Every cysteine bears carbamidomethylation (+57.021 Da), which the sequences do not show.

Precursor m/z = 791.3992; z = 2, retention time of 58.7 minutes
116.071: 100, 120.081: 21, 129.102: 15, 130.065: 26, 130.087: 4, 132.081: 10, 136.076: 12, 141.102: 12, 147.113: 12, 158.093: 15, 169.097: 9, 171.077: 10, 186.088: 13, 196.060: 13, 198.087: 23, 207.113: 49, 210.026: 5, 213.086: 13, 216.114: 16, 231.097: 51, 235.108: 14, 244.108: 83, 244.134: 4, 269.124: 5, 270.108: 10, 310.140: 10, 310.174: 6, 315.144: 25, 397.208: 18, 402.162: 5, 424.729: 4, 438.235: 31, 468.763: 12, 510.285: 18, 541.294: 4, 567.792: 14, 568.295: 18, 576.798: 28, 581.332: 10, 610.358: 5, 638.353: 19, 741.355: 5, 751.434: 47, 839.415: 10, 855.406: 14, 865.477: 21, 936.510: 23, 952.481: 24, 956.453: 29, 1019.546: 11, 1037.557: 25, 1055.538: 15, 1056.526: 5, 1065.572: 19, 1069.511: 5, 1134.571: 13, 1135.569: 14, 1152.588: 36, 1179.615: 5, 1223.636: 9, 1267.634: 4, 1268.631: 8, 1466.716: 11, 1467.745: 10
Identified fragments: 116.071 y1, 231.097 y2, 1267.634 y12, 244.108 b2, 315.144 b3, 839.415 b8, 952.481 b9, 1065.572 b10, 1179.615 b11, 1466.716 b14, 213.086 y2-18, 1055.538 y10-18, 1056.526 y10-17, 1152.588 y11-18, 576.798 y11-18(2+), 216.114 a2, 310.140 PPD internal, 402.162 NATD internal, 438.235 PPDK internal, 541.294 PDKSI internal, 638.353 PPDKSI internal
Matches:
1) GWAPPDKSIINATDP (99%)
Modified residues: none
Calculated monoisotopic mass: 1580.7835 Da
Error: +0.2 ppm
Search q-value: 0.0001
Taxon: Homo sapiens
Residues whose order the peaks leave open: G1-W2, P4-S8, A12-T13
Likely interfering peptide: SFSTFDKDTDSAITNCALSYK [z=3] - 147.113 y1, 235.108 b2, 310.174 y2, 397.208 y3, 581.332 y5, 741.355 y6, 855.406 y7, 956.453 y8

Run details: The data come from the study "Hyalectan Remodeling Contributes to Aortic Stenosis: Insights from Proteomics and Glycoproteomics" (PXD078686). Material from Homo sapiens was analysed. Human aortic valve leaflets from heart transplant donors (controls) and from patients with calcific aortic valve disease, the latter split into noncalcified and calcified regions, were profiled by extracellular matrix proteomics to study hyalectan remodelling. This dataset holds the guanidine hydrochloride (core matrisome) extracts. Recorded for this sample: material: aortic valve leaflet; extract: 4 M guanidine hydrochloride extract (core matrisome), deglycosylated. Enzyme: trypsin. The instrument was Q Exactive HF, and the fragmentation method was HCD.